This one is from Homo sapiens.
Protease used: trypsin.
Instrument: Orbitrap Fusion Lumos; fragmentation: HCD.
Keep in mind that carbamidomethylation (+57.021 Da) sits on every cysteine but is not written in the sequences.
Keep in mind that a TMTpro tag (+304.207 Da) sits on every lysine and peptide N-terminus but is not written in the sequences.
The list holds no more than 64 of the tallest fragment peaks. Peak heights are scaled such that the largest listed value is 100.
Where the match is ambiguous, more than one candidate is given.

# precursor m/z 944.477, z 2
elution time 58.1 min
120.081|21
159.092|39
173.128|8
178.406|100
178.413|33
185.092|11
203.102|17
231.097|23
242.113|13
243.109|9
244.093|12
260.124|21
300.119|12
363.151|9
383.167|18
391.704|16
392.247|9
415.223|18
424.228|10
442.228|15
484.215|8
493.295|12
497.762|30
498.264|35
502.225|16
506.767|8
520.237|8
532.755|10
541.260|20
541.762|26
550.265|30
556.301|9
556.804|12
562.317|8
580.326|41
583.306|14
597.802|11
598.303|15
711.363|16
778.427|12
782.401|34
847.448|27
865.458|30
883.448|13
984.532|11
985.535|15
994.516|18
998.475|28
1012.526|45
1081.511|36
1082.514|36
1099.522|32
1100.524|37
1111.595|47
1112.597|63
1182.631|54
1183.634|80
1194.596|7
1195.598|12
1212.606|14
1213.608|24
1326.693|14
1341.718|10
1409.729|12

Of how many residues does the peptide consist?
14 residues.

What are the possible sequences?
YDQATDTILTVTEN
Confidence: 99%

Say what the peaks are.
244.093  y2-H2O+
363.151  y3+
583.306  b2+
711.363  b3+
782.401  b4+
883.448  b5+
998.475  b6+
1081.511  b7-H2O+
1082.514  b7-H2O+ isotope
1099.522  b7+
1100.524  b7+ isotope
1194.596  b8-H2O+
1212.606  b8+

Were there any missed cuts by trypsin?
The peptide contains none.

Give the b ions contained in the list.
b2, b3, b4, b5, b6, b7 and b8.

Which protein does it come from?
Talin-1 (TLN1, Q9Y490), residues 798 to 811.